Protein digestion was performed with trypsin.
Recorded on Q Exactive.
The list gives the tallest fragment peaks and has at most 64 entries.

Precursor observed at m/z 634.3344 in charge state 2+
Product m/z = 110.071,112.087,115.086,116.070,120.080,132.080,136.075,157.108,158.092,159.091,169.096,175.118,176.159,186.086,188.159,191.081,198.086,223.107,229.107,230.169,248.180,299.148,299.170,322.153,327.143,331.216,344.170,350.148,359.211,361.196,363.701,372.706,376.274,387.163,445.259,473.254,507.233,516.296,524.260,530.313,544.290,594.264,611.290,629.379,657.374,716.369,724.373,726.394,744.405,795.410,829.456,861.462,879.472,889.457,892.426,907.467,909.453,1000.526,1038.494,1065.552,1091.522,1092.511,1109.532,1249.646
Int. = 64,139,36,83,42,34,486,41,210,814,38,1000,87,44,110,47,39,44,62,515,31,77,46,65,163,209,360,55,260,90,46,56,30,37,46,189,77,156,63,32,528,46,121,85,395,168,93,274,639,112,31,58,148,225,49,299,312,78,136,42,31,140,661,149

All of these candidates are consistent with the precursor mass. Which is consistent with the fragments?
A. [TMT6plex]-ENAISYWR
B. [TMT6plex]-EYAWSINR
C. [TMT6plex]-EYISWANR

Option A, [TMT6plex]-ENAISYWR.

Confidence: 0.99
Peak assignments:
y1+	175.118
y2+	361.196
y3+	524.260
y4+	611.290
y5+	724.373
y6+	795.410
y7+	909.453
b1+	359.211
b2+	473.254
b3+	544.290
b4+	657.374
b5+	744.405
b6+	907.467
y1-H2O+	157.108
y1-NH3+	158.092
y2-NH3+	344.170
y3-NH3+	507.233
y4-NH3+	594.264
y7-NH3+	892.426
b5-H2O+	726.394
b6-H2O+	889.457
a1+	331.216
a2+	445.259
a3+	516.296
a4+	629.379
a6+	879.472
internal NA	186.086
internal NAI	299.170
internal YW-CO	322.153
internal YW	350.148
Imm-R-NH3	112.087
Imm-Y	136.075
Imm-W	159.091
intact tag	230.169